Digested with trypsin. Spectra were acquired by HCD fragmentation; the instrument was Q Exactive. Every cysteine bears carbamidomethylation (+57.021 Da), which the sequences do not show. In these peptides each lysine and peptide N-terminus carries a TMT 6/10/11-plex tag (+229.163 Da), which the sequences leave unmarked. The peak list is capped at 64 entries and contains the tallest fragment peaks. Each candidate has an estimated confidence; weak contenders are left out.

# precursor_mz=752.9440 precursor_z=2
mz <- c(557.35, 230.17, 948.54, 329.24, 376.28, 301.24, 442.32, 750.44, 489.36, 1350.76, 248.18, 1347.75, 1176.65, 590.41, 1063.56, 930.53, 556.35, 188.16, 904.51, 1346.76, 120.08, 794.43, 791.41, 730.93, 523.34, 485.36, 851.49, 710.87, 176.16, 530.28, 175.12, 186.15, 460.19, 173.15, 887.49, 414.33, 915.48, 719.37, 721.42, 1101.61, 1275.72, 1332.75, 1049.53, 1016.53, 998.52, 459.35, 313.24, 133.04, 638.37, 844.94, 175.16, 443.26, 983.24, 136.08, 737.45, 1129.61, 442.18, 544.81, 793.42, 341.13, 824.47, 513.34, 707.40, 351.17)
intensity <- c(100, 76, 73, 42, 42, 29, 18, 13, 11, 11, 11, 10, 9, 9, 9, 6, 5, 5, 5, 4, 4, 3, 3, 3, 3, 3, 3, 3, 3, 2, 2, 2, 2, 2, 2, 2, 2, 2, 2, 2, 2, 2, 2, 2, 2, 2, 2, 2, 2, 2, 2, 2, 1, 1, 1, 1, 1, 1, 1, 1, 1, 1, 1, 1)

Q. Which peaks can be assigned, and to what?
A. 376.28 y1 +K, 489.36 y2 +I, 590.41 y3 +T, 750.44 y4 +C, 851.49 y5 +T, 948.54 y6 +P, 1063.56 y7 +D, 1176.65 y8 +L, 329.24 b1 +V, 442.32 b2 +L, 557.35 b3 +D, 915.48 b6 +PTC, 1016.53 b7 +T, 1129.61 b8 +I, 930.53 y6-H2O, 998.52 b7-H2O, 301.24 a1, 414.33 a2, 887.49 a6, 460.19 PTCT internal, 133.04 C(cam) immonium, 230.17 cleaved tag

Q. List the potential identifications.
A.
1. VLDPTCTIK [99%]